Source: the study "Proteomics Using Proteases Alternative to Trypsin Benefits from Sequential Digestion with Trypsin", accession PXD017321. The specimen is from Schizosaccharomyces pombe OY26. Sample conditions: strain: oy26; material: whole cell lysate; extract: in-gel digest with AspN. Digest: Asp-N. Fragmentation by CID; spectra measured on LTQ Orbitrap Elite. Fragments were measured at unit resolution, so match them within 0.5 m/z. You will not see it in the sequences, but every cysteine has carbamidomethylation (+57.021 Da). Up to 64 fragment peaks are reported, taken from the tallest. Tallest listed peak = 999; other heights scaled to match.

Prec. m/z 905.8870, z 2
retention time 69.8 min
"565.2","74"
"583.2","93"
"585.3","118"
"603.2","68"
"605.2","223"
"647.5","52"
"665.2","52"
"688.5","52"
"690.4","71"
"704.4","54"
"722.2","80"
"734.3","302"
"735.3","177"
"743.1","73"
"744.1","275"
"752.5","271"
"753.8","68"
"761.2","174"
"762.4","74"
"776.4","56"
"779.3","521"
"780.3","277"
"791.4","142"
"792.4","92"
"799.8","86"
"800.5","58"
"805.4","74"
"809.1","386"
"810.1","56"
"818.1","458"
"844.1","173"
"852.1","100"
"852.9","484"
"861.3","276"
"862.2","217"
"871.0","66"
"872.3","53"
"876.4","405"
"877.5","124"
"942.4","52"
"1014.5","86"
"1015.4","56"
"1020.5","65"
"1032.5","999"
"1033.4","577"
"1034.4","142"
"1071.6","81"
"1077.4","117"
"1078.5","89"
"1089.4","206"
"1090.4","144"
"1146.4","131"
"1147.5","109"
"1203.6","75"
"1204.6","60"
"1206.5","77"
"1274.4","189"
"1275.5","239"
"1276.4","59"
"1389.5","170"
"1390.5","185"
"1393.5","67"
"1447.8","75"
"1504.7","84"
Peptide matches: {"DRFGEEGLQGGGADGGMSA": "99%"}
Elemental formula: C72H111N23O30S
Precursor mass error: +0.4 ppm
Intensity explained: 64%
Cleavages seen: 12 of 18
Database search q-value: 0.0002
Protein: Mitochondrial protein import protein mas5 (mas5, O74752)
Neutral mass: 1809.759 Da
Peak assignments:
"565.2","74" unknown
"583.2","93" unknown
"585.3","118" unknown
"603.2","68" unknown
"605.2","223" b5
"647.5","52" unknown
"665.2","52" y8
"688.5","52" unknown
"690.4","71" unknown
"704.4","54" unknown
"722.2","80" y9
"734.3","302" b6
"735.3","177" b6 M+1
"743.1","73" unknown
"744.1","275" unknown
"752.5","271" b16++
"753.8","68" unknown
"761.2","174" y10-H2O
"762.4","74" unknown
"776.4","56" unknown
"779.3","521" y10
"780.3","277" y10 M+1
"791.4","142" b7
"792.4","92" b7 M+1
"799.8","86" unknown
"800.5","58" unknown
"805.4","74" unknown
"809.1","386" unknown
"810.1","56" unknown
"818.1","458" b17++
"844.1","173" unknown
"852.1","100" unknown
"852.9","484" unknown
"861.3","276" b18++
"862.2","217" unknown
"871.0","66" unknown
"872.3","53" unknown
"876.4","405" a8
"877.5","124" unknown
"942.4","52" unknown
"1014.5","86" b9-H2O
"1015.4","56" unknown
"1020.5","65" y12
"1032.5","999" b9
"1033.4","577" b9 M+1
"1034.4","142" unknown
"1071.6","81" unknown
"1077.4","117" y13
"1078.5","89" y13 M+1
"1089.4","206" b10
"1090.4","144" b10 M+1
"1146.4","131" b11
"1147.5","109" b11 M+1
"1203.6","75" b12
"1204.6","60" b12 M+1
"1206.5","77" y14
"1274.4","189" b13
"1275.5","239" unknown
"1276.4","59" unknown
"1389.5","170" b14
"1390.5","185" b14 M+1
"1393.5","67" unknown
"1447.8","75" unknown
"1504.7","84" unknown